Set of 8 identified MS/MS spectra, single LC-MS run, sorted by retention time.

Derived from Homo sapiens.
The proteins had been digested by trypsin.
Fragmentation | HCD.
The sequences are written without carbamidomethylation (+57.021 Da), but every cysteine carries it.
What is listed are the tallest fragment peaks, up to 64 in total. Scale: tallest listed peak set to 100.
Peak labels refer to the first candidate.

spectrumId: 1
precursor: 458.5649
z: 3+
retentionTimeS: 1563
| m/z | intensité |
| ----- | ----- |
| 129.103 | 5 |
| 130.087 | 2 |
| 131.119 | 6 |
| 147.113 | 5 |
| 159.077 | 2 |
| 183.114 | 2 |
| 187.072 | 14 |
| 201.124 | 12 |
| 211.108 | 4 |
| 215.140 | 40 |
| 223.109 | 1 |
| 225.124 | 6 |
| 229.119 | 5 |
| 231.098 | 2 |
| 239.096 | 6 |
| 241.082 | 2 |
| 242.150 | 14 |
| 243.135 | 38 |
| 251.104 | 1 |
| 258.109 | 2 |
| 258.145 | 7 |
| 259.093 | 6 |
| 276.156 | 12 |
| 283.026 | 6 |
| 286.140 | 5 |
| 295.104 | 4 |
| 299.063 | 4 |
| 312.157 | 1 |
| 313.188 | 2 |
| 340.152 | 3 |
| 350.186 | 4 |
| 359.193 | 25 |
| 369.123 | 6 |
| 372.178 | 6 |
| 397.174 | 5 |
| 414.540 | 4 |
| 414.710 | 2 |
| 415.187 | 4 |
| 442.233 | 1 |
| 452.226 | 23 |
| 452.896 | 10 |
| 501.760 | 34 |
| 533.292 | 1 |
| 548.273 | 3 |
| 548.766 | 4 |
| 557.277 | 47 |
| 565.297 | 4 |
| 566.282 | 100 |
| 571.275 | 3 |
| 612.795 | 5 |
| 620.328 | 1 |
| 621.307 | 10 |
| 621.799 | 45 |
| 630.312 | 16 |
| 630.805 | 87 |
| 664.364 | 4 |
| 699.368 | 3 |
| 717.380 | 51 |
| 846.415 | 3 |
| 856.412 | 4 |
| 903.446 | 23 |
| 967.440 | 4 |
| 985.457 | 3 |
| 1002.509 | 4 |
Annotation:
147.11	y1
276.16	y2
533.29	y4
620.33	y5
717.38	y6
359.19	y6 2+
903.45	y8
452.23	y8 2+
1002.51	y9
501.76	y9 2+
566.28	y10 2+
630.81	y11 2+
243.14	b2
372.18	b3
129.10	y1-H2O
130.09	y1-NH3
258.15	y2-H2O
699.37	y6-H2O
350.19	y6-H2O 2+
414.71	y7-H2O 2+
557.28	y10-H2O 2+
621.80	y11-H2O 2+
225.12	b2-H2O
215.14	a2
452.90	precursor-NH3 3+
159.08	internal GE-CO
187.07	internal GE
201.12	internal EV-CO
211.11	internal EV-H2O
229.12	internal EV
231.10	internal Q[+0.9840]E-CO
241.08	internal Q[+0.9840]E-H2O
259.09	internal Q[+0.9840]E
286.14	internal EVG
313.19	internal PSK
415.19	internal Q[+0.9840]EVG
442.23	internal EPSK
571.28	internal PSKEE
Candidate peptides:
1) IQ[+0.9840]EVGEPSKEEK (99%)
Monoisotopic mass: 1372.6722 Da | Mass error: +0.5 ppm | Matched intensity: 84%

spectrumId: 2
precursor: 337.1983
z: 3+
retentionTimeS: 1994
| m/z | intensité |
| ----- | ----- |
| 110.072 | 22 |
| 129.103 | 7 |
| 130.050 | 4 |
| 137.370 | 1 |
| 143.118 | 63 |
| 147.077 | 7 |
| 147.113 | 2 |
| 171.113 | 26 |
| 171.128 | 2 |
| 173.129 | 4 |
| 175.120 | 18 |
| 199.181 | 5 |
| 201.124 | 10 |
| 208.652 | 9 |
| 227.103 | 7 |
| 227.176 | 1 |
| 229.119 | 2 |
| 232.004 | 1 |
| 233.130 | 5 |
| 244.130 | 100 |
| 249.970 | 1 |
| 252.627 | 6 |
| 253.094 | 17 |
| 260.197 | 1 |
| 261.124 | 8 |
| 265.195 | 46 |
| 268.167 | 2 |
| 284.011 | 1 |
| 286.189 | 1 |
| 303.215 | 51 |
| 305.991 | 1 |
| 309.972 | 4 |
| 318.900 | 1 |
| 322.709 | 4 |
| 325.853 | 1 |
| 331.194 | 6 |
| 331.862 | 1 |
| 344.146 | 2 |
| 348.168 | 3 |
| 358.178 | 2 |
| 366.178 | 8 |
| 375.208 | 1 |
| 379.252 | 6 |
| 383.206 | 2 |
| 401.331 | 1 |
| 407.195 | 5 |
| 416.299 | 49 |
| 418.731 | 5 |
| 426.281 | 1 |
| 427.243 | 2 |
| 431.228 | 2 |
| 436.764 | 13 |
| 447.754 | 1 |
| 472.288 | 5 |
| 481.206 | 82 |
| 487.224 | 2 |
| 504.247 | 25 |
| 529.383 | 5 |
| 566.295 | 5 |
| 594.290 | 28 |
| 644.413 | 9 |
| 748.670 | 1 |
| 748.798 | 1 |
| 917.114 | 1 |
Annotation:
175.12	y1
303.22	y2
416.30	y3
208.65	y3 2+
529.38	y4
265.20	y4 2+
644.41	y5
322.71	y5 2+
379.25	y6 2+
436.76	y7 2+
253.09	b2
366.18	b3
481.21	b4
594.29	b5
286.19	y2-NH3
348.17	b3-H2O
566.30	a5
331.19	precursor-H2O 3+
199.18	internal II-CO
201.12	internal DL-CO
227.18	internal II
229.12	internal DL
344.15	internal DLD
110.07	immonium H
Candidate peptides:
1) HDLDIIKR (99%)
Monoisotopic mass: 1008.5716 Da | Mass error: +1.4 ppm | Matched intensity: 56%

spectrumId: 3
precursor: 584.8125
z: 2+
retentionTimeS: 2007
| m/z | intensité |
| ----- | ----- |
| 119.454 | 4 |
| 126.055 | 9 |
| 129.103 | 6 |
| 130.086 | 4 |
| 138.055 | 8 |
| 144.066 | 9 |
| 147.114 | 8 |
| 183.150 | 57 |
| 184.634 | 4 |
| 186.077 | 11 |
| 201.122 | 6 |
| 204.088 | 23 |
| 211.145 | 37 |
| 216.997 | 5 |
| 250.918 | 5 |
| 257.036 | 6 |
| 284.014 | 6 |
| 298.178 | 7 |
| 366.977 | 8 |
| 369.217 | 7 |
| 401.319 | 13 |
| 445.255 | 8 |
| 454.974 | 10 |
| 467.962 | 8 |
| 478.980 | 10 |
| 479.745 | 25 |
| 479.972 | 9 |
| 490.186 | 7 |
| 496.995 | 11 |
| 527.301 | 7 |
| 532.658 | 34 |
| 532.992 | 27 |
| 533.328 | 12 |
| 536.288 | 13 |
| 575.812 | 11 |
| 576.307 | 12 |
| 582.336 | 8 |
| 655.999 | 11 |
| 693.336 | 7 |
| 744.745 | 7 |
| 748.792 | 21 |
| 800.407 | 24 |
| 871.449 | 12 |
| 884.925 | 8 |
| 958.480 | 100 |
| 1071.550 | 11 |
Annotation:
147.11	y1
582.34	y5
800.41	y7
871.45	y8
958.48	y9
479.75	y9 2+
536.29	y10 2+
211.15	b2
298.18	b3
369.22	b4
129.10	y1-H2O
130.09	y1-NH3
183.15	a2
575.81	precursor-H2O 2+
201.12	internal LS
Candidate peptides:
1) PLSASMHNAIK (99%)
Monoisotopic mass: 1167.6070 Da | Mass error: +2.9 ppm | Matched intensity: 50%

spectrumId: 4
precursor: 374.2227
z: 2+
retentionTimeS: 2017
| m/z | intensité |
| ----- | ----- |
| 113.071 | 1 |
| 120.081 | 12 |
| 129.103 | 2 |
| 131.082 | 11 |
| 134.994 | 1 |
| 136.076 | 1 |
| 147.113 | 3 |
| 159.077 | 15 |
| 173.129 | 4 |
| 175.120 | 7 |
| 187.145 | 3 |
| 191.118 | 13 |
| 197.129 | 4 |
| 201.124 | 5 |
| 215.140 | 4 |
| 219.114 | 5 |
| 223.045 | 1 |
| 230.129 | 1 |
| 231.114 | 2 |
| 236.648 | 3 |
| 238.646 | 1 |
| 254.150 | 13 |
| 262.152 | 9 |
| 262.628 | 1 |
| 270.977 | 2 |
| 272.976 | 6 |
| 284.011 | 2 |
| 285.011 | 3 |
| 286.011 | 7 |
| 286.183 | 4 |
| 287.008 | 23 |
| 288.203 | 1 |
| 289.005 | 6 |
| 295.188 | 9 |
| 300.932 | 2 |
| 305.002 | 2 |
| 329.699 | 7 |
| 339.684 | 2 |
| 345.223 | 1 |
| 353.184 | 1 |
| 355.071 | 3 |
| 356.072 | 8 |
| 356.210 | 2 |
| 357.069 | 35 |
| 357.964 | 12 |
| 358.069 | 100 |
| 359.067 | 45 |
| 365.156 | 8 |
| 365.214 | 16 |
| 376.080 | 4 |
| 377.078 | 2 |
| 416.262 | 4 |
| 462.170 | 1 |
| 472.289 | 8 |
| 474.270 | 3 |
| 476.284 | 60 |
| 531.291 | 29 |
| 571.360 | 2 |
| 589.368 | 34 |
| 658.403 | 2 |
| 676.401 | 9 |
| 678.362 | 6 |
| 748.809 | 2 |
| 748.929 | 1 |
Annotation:
175.12	y1
262.15	y2
476.28	y4
238.65	y4 2+
589.37	y5
295.19	y5 2+
676.40	y6
159.08	b2
571.36	y5-H2O
286.18	y5-H2O 2+
329.70	y6-H2O 2+
254.15	b3-H2O
131.08	a2
365.21	precursor-H2O 2+
Candidate peptides:
1) ASLTLSR (95%)
Monoisotopic mass: 746.4287 Da | Mass error: +2.9 ppm | Matched intensity: 33%

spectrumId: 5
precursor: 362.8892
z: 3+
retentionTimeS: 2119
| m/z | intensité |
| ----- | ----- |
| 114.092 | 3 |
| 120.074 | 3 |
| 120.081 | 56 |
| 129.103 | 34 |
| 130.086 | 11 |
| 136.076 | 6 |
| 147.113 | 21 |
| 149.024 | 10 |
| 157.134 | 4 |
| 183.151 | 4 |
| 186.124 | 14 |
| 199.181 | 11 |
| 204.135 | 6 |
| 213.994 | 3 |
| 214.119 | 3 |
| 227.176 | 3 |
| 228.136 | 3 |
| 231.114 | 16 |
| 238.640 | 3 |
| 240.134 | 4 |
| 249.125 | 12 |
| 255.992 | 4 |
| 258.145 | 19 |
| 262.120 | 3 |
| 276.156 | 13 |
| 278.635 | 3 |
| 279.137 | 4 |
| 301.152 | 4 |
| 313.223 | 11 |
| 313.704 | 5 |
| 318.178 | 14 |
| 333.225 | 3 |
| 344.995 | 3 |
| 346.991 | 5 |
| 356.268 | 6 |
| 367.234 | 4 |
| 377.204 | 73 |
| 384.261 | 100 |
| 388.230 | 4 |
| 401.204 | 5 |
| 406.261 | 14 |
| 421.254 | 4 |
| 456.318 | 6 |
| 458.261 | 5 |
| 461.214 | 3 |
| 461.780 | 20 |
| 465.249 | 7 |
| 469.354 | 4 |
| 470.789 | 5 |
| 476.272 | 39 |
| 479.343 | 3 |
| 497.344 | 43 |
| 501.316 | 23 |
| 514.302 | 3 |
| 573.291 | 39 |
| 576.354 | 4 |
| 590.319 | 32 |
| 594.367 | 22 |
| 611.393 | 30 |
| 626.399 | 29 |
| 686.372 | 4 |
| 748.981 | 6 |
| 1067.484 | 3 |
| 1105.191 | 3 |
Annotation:
147.11	y1
276.16	y2
377.20	y3
476.27	y4
238.64	y4 2+
590.32	y5
313.22	b3
384.26	b4
497.34	b5
611.39	b6
406.26	b8 2+
129.10	y1-H2O
130.09	y1-NH3
258.15	y2-H2O
458.26	y4-H2O
573.29	y5-NH3
686.37	y6-NH3
367.23	b4-NH3
594.37	b6-NH3
356.27	a4
469.35	a5
186.12	internal NV-CO
214.12	internal NV
228.14	internal LN
Candidate peptides:
1) KLAALNVTEK (99%)
Monoisotopic mass: 1085.6445 Da | Mass error: +1.2 ppm | Matched intensity: 63%

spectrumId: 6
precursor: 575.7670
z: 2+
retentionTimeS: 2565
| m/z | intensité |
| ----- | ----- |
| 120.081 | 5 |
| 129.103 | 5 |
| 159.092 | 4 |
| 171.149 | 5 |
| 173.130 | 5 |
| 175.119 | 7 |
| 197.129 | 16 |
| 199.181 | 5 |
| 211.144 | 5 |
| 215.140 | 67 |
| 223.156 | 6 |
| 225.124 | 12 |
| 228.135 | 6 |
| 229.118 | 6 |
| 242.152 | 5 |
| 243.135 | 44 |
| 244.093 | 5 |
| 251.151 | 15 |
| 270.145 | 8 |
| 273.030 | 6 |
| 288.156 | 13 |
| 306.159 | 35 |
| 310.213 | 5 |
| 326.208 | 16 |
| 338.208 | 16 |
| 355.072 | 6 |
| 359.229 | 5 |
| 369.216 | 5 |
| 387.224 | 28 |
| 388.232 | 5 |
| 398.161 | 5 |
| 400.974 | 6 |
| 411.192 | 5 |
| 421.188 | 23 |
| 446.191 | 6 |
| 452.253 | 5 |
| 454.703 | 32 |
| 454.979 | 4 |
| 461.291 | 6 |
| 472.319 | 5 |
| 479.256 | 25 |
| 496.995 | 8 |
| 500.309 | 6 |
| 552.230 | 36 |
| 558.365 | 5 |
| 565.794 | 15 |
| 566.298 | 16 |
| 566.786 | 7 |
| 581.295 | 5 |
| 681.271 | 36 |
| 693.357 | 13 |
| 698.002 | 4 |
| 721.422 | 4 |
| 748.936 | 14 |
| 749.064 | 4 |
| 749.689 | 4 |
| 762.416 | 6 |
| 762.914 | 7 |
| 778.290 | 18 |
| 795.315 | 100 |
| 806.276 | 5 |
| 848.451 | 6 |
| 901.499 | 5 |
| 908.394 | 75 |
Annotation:
175.12	y1
306.16	y2
421.19	y3
552.23	y4
681.27	y5
795.32	y6
398.16	y6 2+
908.39	y7
454.70	y7 2+
243.14	b2
778.29	y6-NH3
446.19	y7-NH3 2+
225.12	b2-H2O
338.21	b3-H2O
452.25	b4-H2O
581.30	b5-H2O
215.14	a2
228.14	internal IN
244.09	internal NE
Candidate peptides:
1) EIINEMDMR (99%)
Monoisotopic mass: 1149.5158 Da | Mass error: +3.1 ppm | Matched intensity: 60%

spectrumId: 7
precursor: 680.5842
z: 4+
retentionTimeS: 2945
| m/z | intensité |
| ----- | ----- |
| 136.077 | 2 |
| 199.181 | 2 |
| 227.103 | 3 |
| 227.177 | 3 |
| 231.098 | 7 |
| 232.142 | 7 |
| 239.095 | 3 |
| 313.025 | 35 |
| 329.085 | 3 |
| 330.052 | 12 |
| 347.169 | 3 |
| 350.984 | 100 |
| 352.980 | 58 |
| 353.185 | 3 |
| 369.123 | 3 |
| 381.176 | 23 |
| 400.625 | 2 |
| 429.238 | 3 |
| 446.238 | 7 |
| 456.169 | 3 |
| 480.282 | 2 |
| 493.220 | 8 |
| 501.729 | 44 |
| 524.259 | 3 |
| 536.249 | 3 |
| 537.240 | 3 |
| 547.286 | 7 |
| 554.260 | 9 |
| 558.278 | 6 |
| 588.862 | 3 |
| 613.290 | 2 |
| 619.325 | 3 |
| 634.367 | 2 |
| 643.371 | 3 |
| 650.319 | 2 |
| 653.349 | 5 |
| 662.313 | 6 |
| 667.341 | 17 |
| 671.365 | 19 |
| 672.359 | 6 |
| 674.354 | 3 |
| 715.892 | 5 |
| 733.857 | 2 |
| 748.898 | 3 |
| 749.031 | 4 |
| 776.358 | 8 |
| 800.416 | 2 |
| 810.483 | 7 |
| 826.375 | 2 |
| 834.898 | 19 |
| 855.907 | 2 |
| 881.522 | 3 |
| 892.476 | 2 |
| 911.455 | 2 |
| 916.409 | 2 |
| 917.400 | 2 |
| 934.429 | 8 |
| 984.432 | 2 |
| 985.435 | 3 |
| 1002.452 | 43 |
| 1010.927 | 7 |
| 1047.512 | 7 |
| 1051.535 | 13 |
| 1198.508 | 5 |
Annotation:
232.14	y2
347.17	y3
446.24	y4
547.29	y5
662.31	y6
776.36	y7
1002.45	y9
501.73	y9 2+
558.28	y10 2+
834.90	y16 2+
227.18	b2
429.24	b4
671.37	b6
1051.54	b10
985.44	y9-NH3
493.22	y9-NH3 2+
653.35	b6-H2O
199.18	a2
643.37	a6
381.18	internal EPPG
554.26	internal PGPSTN
Candidate peptides:
1) LLDSLEPPGEPGPSTNIPENDTVDGR (90%)
Monoisotopic mass: 2718.2984 Da | Mass error: +3.4 ppm | Matched intensity: 40%

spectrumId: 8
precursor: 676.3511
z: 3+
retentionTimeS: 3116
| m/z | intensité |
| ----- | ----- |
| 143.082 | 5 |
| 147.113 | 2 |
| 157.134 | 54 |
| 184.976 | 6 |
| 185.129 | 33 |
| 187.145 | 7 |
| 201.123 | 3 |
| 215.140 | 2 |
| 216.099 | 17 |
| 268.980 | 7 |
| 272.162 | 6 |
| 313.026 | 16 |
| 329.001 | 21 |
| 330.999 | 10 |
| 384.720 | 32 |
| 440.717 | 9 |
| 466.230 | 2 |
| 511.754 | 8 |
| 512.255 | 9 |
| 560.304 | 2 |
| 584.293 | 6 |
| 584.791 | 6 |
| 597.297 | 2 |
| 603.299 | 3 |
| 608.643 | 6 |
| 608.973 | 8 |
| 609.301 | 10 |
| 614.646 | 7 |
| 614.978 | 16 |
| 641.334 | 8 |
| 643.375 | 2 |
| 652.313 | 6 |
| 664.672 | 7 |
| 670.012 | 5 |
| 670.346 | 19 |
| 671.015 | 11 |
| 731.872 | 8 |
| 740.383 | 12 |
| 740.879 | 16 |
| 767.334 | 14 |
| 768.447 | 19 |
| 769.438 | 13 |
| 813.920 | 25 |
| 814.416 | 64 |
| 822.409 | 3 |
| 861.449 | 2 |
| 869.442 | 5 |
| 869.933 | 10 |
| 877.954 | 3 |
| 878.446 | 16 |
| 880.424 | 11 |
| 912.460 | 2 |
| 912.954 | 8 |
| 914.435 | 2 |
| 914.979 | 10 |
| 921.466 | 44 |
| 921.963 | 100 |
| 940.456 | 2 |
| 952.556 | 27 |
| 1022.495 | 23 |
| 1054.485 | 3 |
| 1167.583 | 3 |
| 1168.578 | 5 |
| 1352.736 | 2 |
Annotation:
147.11	y1
560.30	y5
940.46	y8
1054.49	y9
1167.58	y10
584.29	y10 2+
740.38	y13 2+
813.92	y14 2+
877.95	y15 2+
921.47	y16 2+
614.65	y16 3+
185.13	b2
272.16	b3
731.87	y13-NH3 2+
869.44	y15-NH3 2+
912.46	y16-H2O 2+
912.95	y16-NH3 2+
157.13	a2
670.01	precursor-H2O 3+
670.35	precursor-NH3 3+
584.79	y10 2+ 13C
614.98	y16 3+ 13C
740.88	y13 2+ 13C
814.42	y14 2+ 13C
921.96	y16 2+ 13C
1168.58	y10 13C
Candidate peptides:
1) ALSQFQAILNHENGNLEK selected as M+1 (90%)
Monoisotopic mass: 2025.0280 Da | Matched intensity: 55%